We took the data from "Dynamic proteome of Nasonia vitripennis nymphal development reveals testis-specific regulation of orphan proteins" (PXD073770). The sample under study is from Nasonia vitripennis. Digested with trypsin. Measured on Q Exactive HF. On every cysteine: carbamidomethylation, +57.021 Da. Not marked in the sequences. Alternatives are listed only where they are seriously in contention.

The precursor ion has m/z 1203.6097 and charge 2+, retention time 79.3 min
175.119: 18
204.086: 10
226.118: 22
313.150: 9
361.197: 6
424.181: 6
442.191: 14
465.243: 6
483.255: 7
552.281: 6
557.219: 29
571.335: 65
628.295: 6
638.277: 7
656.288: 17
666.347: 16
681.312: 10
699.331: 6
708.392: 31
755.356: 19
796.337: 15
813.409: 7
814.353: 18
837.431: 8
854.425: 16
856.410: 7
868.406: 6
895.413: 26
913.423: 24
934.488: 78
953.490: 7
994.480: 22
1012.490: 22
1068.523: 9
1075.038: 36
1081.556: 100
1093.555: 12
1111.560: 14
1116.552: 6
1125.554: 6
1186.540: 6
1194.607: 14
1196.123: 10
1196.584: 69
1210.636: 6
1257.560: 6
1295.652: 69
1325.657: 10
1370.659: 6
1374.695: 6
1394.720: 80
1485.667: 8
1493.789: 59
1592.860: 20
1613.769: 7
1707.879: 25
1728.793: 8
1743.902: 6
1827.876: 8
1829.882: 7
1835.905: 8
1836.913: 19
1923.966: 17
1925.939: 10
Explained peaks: 1081.556: y8, 1394.720: y11, 934.488: y7, 1295.652: y10, 1196.584: y9, 571.335: y4, 1493.789: y12, 1075.038: y18++, 708.392: y5, 557.219: int(PQSED), 895.413: b9-H2O, 1707.879: y14, 913.423: b9, 994.480: b10-H2O, 226.118: int(PQ), 1012.490: b10, 1592.860: y13, 1836.913: y15, 175.119: y1, 814.353: b8, 656.288: int(PQSEDV), 1923.966: y16, 442.191: int(PQSE), 1111.560: b11, 1194.607: precursor-H2O++, 1093.555: b11-H2O, 1325.657: b13, 313.150: int(PQS), 837.431: y6, 483.255: b5, 361.197: y2, 465.243: b5-H2O, 1125.554: y19++, 1210.636: b12, 1116.552: b20++, 552.281: b6-H2O, 699.331: b7
Candidates, best first:
1) VGTPQSEDVVVVDFPEHPLWR, probability 99%
Mods: none
Theoretical neutral mass: 2405.2016 Da
Neutral mass: 2405.205 Da
Order not shown by the fragments: V1-G2, P4-Q5, P18-L19